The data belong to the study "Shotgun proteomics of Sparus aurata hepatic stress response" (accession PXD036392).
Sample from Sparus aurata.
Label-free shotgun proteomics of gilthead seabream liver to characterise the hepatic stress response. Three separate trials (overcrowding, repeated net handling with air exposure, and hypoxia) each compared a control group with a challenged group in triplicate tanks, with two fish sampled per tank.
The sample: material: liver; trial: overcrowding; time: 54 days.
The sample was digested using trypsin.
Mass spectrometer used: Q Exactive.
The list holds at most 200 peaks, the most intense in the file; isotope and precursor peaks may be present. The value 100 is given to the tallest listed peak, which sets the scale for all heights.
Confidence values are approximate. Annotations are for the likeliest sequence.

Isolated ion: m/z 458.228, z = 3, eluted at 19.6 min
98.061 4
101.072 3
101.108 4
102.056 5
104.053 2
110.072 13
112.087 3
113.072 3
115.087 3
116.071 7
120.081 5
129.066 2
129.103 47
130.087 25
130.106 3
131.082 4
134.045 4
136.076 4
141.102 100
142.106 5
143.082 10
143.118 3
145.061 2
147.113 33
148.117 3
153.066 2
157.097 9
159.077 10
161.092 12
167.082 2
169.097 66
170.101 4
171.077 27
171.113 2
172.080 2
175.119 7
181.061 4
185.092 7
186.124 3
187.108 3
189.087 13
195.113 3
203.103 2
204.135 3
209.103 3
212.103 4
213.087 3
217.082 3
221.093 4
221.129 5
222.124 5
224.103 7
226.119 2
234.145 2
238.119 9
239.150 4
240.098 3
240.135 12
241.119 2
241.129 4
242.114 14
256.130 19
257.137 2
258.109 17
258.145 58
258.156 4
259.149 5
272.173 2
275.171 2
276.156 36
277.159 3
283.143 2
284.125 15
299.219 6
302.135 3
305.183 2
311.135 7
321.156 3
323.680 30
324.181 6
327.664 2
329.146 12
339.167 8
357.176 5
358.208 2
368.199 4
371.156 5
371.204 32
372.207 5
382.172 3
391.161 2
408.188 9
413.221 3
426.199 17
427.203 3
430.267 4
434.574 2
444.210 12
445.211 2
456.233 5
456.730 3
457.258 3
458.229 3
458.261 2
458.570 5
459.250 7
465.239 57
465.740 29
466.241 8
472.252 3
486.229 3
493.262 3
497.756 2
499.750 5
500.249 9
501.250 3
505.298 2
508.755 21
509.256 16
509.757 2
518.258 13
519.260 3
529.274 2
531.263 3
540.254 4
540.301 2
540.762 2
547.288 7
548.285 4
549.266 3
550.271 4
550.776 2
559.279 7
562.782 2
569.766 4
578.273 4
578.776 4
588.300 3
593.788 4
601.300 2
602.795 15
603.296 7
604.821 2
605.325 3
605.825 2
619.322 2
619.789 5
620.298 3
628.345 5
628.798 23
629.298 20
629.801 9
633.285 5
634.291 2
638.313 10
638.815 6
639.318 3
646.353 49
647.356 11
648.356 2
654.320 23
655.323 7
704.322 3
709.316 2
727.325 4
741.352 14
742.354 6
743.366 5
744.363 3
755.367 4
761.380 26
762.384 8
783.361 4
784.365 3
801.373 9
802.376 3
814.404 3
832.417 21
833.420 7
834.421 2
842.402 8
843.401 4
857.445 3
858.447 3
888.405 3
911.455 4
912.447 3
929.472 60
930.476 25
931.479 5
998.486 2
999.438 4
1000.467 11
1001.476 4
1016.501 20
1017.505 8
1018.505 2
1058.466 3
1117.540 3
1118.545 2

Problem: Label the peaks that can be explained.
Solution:
ion	m/z
K immonium	101.108
E immonium	102.056
R-NH3 immonium	112.087
y(1)-H2O	129.103
y(1)-NH3	130.087
y(1)-H2O M+1	130.106
int. AS-CO	131.082
a(2)	141.102
a(2) M+1	142.106
y(1)	147.113
y(1) M+1	148.117
int. SP-CO	157.097
int. AS	159.077
int. ST-CO	161.092
int. SP-H2O	167.082
b(2)	169.097
b(2) M+1	170.101
int. ST-H2O	171.077
int. ST-H2O M+1	172.080
int. SP	185.092
int. ST	189.087
b(3)-H2O	238.119
b(3)	256.130
y(2)-H2O	258.145
y(2)-H2O M+1	259.149
y(2)	276.156
y(2) M+1	277.159
int. PAD	284.125
y(5)^2	323.680
y(5)^2 M+1	324.181
b(4)-H2O	339.167
b(4)	357.176
int. SPAD	371.156
int. DVR	371.204
int. DVR M+1	372.207
b(5)-H2O	426.199
b(5)-H2O M+1	427.203
b(5)	444.210
b(5) M+1	445.211
y(8)-H2O^2	456.233
prec^3	458.229
y(8)^2	465.239
y(8)^2 M+1	465.740
y(8)^2 M+2	466.241
int. DVRD	486.229
y(9)-H2O^2	499.750
int. VRDE	500.249
int. VRDE M+1	501.250
y(9)^2	508.755
y(9)^2 M+1	509.256
y(9)^2 M+2	509.757
y(4)-H2O	529.274
y(4)	547.288
b(11)^2	549.266
y(10)-H2O^2	550.271
y(10)-H2O^2 M+1	550.776
y(10)^2	559.279
y(11)-H2O^2	593.788
y(11)^2	602.795
y(11)^2 M+1	603.296
y(5)-H2O	628.345
y(12)^2	638.313
y(12)^2 M+1	638.815
y(12)^2 M+2	639.318
y(5)	646.353
y(5) M+1	647.356
y(5) M+2	648.356
int. PADVRD	654.320
int. PADVRD M+1	655.323
b(8)-H2O	709.316
b(8)	727.325
y(6)	761.380
y(6) M+1	762.384
y(7)-H2O	814.404
y(7)	832.417
y(7) M+1	833.420
y(7) M+2	834.421
y(8)-H2O	911.455
y(8)	929.472
y(8) M+1	930.476
y(8) M+2	931.479
y(9)-H2O	998.486
y(9)	1016.501
y(9) M+1	1017.505
y(9) M+2	1018.505
y(10)	1117.540
y(10) M+1	1118.545

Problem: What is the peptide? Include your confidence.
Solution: PASTSPADVRDEK
Confidence in the match: 99%

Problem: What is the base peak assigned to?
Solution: m/z 141.102: a(2), the first 2 residues (PA), charge 1+, minus CO.

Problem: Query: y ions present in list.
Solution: y1, y2, y4, y5, y6, y7, y8, y9, y10, y11 and y12.

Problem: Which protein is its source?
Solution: Glucose-6-phosphate 1-dehydrogenase (G6PD, A0A671XWC8), residues 301 to 313.

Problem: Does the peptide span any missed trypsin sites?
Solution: After R10; 1 in total.